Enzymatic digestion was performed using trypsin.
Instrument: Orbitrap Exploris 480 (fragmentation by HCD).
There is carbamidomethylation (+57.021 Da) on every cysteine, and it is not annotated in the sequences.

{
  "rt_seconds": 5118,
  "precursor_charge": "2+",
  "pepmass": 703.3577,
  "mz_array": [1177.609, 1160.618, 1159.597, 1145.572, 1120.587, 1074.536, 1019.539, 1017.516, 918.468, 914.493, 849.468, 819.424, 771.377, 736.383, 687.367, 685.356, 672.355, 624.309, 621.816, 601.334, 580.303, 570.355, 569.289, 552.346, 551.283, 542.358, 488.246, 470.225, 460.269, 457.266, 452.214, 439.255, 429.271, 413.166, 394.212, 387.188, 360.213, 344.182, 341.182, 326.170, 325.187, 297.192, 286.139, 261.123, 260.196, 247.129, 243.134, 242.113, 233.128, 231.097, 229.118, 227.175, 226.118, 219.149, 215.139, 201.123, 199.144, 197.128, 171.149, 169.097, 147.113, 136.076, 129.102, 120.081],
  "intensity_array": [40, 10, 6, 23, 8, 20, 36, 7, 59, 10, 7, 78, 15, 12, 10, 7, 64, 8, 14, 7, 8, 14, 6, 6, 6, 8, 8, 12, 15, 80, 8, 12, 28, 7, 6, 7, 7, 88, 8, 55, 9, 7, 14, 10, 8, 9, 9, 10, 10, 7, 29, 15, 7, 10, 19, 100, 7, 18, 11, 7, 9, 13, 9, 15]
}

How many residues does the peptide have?
Length: 13 residues.

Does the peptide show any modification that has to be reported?
No.

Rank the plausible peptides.
#1 DIGTTVFPDAELK (90%)

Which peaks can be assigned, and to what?
imm. F = 120.081, y1-H2O = 129.102, y1 = 147.113, a2 = 201.123, b2 = 229.118, y2 = 260.196, b3 = 286.139, b4 = 387.188, internal PDAE = 413.166, b5-H2O = 470.225, b6-H2O = 569.289, y11-H2O++ = 580.303, y6 = 672.355, y7 = 819.424, y9 = 1019.539, y10 = 1120.587, y11-H2O = 1159.597, y11 = 1177.609
Probably mixed in: YPAGVFFTSNFR (2+), giving b2 = 261.123, b5 = 488.246, y5 = 624.309, y6 = 771.377, y8 = 1017.516, y9 = 1074.536, y10 = 1145.572